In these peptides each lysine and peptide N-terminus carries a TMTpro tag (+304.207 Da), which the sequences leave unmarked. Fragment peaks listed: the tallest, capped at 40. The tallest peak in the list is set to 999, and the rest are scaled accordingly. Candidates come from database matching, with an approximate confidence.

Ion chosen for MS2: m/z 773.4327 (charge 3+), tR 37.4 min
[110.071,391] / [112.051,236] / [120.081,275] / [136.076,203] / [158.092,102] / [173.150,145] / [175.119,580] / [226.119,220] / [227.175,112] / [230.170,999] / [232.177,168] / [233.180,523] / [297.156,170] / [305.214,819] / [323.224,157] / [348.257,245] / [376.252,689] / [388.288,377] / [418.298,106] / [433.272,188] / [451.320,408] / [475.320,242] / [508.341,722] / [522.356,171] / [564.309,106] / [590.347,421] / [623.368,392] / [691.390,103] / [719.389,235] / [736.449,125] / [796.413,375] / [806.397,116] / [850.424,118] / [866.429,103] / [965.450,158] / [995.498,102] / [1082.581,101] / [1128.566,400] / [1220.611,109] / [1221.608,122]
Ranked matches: {"AVDEMNGKELN[Deamidated]GK": "99%"}
PTMs: deamidation on N11
Mass error: -0.3 ppm
Explained intensity: 40%
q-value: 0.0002
Precursor neutral mass: 2317.276 Da
Order not shown by the fragments: N6-E9
Fragment matches: tag ion (305.214) | a1 (348.257) | b1 (376.252) | y1 (451.320) | b2 (475.320) | y2 (508.341) | b3 (590.347) | y3 (623.368) | a4 (691.390) | b4 (719.389) | y4 (736.449) | b5 (850.424)

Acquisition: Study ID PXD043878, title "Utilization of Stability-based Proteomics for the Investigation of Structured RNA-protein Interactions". The sample material stems from Homo sapiens. Sample details: strain: LNCaP; material: nuclear lysate. Proteins were subjected to digestion with trypsin. Note that the data were acquired on Orbitrap Exploris 480 with HCD fragmentation.